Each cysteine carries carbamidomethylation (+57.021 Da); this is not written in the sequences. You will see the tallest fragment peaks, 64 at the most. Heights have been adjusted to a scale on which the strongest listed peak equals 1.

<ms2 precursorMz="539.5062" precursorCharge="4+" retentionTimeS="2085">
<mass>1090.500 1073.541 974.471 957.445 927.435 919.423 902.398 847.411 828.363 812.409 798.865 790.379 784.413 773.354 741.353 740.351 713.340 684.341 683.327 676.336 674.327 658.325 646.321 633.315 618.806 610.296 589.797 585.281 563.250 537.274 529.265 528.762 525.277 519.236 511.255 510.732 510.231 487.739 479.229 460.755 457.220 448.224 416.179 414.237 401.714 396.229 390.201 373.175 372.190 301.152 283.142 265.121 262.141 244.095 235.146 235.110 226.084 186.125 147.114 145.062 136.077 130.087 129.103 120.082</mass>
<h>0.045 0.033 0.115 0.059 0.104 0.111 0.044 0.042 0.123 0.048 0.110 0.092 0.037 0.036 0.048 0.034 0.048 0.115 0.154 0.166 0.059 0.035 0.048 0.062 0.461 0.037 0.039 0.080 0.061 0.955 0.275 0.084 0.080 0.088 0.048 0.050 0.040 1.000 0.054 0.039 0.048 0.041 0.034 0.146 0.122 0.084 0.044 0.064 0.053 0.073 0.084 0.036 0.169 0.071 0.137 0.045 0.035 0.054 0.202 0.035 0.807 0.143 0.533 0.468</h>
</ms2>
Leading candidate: DGKIDFNEYVGDRGAQQDK (confidence 99%)
Mods: none | Error: -1.0 ppm | Matched intensity: 82% | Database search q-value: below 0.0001 | Source protein: Reticulocalbin-3 (LOC113501104, A0A7E5WB83) | Protein positions: 220-238 | Species: Trichoplusia ni | Order taken from the database: D1-K3, G11-D12, G14-Q16
Identified fragments: 120.082 -> imm. F | 129.103 -> y1-H2O | 130.087 -> y1-NH3 | 136.077 -> imm. Y | 145.062 -> a2 | 147.114 -> y1 | 186.125 -> int GK | 226.084 -> int NE-H2O | 244.095 -> int NE | 262.141 -> y2 | 283.142 -> b3-H2O | 301.152 -> b3 | 372.190 -> y3-H2O | 373.175 -> y3-NH3 | 390.201 -> y3 | 396.229 -> b4-H2O | 401.714 -> y7²⁺ | 414.237 -> b4 | 479.229 -> y9-NH3²⁺ | 487.739 -> y9²⁺ | 511.255 -> b5-H2O | 528.762 -> y10-NH3²⁺ | 529.265 -> b5 | 537.274 -> y10²⁺ | 610.296 -> y11-NH3²⁺ | 618.806 -> y11²⁺ | 646.321 -> y6 | 658.325 -> b6-H2O | 674.327 -> y12-H2O²⁺ | 676.336 -> b6 | 683.327 -> y12²⁺ | 740.351 -> y13²⁺ | 773.354 -> b7-NH3 | 784.413 -> y7-H2O | 790.379 -> b7 | 902.398 -> b8-NH3 | 919.423 -> b8 | 957.445 -> y9-NH3 | 974.471 -> y9 | 1073.541 -> y10

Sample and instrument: The biological source of the sample is Trichoplusia ni. The sample: strain: High Five cells; material: purified recombinant human UBR4/KCMF1/CALM1 complex with copurified insect proteins; extract: HisTrap affinity and size-exclusion purification. The sample was digested using trypsin. Spectra were recorded on Orbitrap Exploris 480 using HCD fragmentation.